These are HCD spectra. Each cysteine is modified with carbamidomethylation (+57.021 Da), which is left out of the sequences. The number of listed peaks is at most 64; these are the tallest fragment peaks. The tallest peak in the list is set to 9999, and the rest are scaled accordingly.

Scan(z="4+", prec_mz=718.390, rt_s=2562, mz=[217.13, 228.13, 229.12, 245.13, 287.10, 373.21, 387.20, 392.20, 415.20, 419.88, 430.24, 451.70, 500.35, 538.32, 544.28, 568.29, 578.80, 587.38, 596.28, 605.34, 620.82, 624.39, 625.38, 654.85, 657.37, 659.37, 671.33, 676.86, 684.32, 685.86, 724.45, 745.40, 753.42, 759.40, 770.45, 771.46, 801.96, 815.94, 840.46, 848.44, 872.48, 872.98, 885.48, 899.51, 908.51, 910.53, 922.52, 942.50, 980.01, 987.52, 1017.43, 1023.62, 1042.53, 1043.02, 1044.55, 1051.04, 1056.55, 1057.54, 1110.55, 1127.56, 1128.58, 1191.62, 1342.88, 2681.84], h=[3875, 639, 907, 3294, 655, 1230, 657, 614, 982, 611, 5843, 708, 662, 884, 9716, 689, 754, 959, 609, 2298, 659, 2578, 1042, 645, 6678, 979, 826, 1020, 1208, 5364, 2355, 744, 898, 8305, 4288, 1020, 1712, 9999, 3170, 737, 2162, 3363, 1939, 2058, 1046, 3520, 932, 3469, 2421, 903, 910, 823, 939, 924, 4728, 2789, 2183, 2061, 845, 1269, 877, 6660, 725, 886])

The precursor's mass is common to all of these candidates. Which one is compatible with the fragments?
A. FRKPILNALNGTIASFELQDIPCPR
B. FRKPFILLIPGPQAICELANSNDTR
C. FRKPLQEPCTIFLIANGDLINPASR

Which one? C, FRKPLQEPCTIFLIANGDLINPASR.

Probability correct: 0.98
Fragment ions: 430.24 [y4] | 544.28 [y5] | 657.37 [y6] | 770.45 [y7] | 885.48 [y8] | 942.50 [y9] | 1056.55 [y10] | 1127.56 [y11] | 899.51 [b7] | 578.80 [b9^2+] | 419.88 [b10^3+] | 685.86 [b11^2+] | 759.40 [b12^2+] | 815.94 [b13^2+] | 872.48 [b14^2+] | 1051.04 [b18^2+] | 245.13 [y2-NH3] | 753.42 [y7-NH3] | 1110.55 [y11-NH3] | 624.39 [b5-H2O] | 625.38 [b5-NH3] | 676.86 [b11-H2O^2+] | 1042.53 [b18-NH3^2+] | 228.13 [int IN] | 229.12 [int DL] | 287.10 [int NGD] | 872.98 [b14^2+ isotope]